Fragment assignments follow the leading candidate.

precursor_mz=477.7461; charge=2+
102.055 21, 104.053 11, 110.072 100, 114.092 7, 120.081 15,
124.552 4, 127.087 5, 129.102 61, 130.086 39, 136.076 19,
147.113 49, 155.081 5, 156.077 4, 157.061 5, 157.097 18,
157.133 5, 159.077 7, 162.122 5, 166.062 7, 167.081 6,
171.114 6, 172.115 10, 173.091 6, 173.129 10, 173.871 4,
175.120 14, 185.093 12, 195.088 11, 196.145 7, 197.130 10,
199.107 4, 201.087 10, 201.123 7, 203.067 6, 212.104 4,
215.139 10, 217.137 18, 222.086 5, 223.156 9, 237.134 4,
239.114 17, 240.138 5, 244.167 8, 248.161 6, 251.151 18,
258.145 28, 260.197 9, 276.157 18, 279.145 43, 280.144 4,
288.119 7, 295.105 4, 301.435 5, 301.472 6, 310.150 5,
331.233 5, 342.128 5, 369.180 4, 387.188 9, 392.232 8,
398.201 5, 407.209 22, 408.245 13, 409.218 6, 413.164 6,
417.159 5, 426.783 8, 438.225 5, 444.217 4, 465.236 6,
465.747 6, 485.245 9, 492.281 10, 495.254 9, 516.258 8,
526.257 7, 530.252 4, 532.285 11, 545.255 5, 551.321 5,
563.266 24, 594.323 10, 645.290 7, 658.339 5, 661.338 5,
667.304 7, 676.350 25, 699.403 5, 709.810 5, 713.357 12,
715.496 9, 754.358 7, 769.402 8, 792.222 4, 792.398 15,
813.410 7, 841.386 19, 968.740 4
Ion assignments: 147.113 is y1 +K; 276.157 is y2 +E; 563.266 is y5 +SAE; 676.350 is y6 +L; 813.410 is y7 +H; 407.209 is y7++; 279.145 is b2 +[+42.0106]-VH; 392.232 is b3 +L; 240.138 is b4++ +S; 129.102 is y1-H2O; 130.086 is y1-NH3; 258.145 is y2-H2O; 387.188 is y3-H2O; 545.255 is y5-H2O; 658.339 is y6-H2O; 398.201 is y7-H2O++; 532.285 is b5-H2O; 661.338 is b6-H2O; 114.092 is a1; 251.151 is a2; 288.119 is int SAE; 409.218 is int HLSA; 417.159 is int SAEE; 102.055 is Imm-E; 110.072 is Imm-H
Proposed sequence: [+42.0106]-VHLSAEEK (confidence 99%)
Mods: acetylation on the N-terminus
Elemental formula: C41H67N11O15
Monoisotopic mass: 953.4818 Da
Error: -4.4 ppm
Explained intensity: 48%
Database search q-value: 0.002
Measured neutral mass: 953.478 Da

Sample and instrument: Sample source (organism): Sus scrofa domesticus. The protein sample was treated with trypsin for digestion. Spectra were recorded on Q Exactive HF using HCD fragmentation.